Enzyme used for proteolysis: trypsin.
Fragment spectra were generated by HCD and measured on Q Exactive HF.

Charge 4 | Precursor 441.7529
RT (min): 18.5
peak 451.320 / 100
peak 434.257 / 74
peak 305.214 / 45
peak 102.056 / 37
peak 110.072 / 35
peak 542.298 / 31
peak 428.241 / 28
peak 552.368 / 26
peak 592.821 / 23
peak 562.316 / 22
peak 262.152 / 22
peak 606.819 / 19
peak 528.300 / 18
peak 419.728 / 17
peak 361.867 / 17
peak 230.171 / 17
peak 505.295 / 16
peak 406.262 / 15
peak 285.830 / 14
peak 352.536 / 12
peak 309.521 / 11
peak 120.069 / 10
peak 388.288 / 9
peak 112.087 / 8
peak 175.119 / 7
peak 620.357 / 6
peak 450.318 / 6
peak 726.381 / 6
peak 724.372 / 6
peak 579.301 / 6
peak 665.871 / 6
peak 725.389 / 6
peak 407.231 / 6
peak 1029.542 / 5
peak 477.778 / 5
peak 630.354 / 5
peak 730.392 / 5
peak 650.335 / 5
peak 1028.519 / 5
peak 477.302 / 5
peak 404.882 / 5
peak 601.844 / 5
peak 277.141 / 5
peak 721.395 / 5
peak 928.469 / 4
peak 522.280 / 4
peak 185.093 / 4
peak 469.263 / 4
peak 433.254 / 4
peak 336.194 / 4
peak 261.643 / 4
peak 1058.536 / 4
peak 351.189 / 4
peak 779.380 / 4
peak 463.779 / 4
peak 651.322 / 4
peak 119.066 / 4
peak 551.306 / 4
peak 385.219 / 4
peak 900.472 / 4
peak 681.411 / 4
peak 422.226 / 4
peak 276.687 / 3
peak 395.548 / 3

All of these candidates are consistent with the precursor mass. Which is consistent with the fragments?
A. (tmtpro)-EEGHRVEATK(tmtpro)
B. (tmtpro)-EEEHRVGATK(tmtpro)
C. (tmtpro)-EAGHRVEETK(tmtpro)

Answer: C

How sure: firm
Fragment matches:
451.320,y1
552.368,y2
276.687,y2++
681.411,y3
601.844,y7++
630.354,y8++
665.871,y9++
434.257,b1
505.295,b2
562.316,b3
428.241,b5++
285.830,b5+++
477.778,b6++
542.298,b7++
361.867,b7+++
606.819,b8++
404.882,b8+++
419.728,b5-NH3++
469.263,b6-NH3++
406.262,a1
477.302,a2
351.189,GHR internal
385.219,RVE internal
422.226,AGHR internal
522.280,HRVE internal
102.056,immonium E
110.072,immonium H
112.087,immonium R-NH3
305.214,whole tag